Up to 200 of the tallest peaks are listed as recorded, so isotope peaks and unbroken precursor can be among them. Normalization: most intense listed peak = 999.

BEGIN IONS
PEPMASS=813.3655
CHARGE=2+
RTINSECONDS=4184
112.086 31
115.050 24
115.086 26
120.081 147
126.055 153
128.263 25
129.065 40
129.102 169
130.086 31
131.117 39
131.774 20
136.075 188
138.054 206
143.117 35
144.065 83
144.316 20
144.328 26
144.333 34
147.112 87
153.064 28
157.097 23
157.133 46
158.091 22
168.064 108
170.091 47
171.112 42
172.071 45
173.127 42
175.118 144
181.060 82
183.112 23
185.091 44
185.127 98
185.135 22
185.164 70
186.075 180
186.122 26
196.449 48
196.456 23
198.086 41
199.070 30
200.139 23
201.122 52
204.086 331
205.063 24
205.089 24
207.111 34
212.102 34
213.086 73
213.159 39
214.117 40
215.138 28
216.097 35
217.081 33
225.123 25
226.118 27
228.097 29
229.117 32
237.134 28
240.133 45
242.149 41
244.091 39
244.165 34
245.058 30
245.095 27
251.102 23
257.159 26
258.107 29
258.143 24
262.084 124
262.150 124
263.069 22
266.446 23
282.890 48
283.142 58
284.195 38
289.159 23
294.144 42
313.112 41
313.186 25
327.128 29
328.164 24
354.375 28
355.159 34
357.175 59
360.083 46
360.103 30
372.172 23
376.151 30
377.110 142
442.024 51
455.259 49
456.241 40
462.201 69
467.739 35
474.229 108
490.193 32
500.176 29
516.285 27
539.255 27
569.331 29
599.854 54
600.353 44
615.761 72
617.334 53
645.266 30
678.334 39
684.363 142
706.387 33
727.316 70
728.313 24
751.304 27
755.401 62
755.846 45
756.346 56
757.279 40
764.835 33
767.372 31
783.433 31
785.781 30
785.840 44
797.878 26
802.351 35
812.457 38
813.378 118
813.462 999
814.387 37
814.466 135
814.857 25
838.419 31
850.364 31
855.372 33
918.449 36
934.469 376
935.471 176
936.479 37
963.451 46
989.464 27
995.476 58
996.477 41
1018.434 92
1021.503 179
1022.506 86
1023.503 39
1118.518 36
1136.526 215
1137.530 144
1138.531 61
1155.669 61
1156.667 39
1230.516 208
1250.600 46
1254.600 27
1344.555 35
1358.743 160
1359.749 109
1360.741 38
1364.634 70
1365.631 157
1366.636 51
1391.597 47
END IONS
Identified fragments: 175.118 y1 +R, 289.159 y2 +N, 516.285 y4 +NL, 617.334 y5 +T, 934.469 y8 +PGY, 467.739 y8^2, 1021.503 y9 +S, 1136.526 y10 +D, 1364.634 y12 +DI, 756.346 y13^2 +M[Oxidation], 262.084 b2 +NM[Oxidation], 377.110 b3 +D, 490.193 b4 +I, 158.091 y1-NH3, 1118.518 y10-H2O, 198.086 b2-CH4SO, 245.058 b2-NH3, 313.112 b3-CH4SO, 360.083 b3-NH3, 462.201 a4, 376.151 M[Oxidation]DI internal, 112.086 imm R-NH3, 136.075 imm Y, 935.471 y8 13C, 936.479 y8 13C2, 1022.506 y9 13C, 1023.503 y9 13C2, 1137.530 y10 13C, 1138.531 y10 13C2
Leading candidate: NM[Oxidation]DIDSPGYTNLNR (confidence 99%)
Matched intensity: 24%
Bonds covered: 10 of 13
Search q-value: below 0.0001
Protein match: Tubulin alpha chain (tuba5, A0A671U7Z7)
Species: Sparus aurata
Residues the ladder does not order: P7-Y9, N11-L12

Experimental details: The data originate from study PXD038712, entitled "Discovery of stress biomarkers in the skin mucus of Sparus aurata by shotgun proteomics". The sample derives from Sparus aurata. Sample details: material: skin mucus; treatment: hypoxia. The protease used was trypsin. MS used: Q Exactive.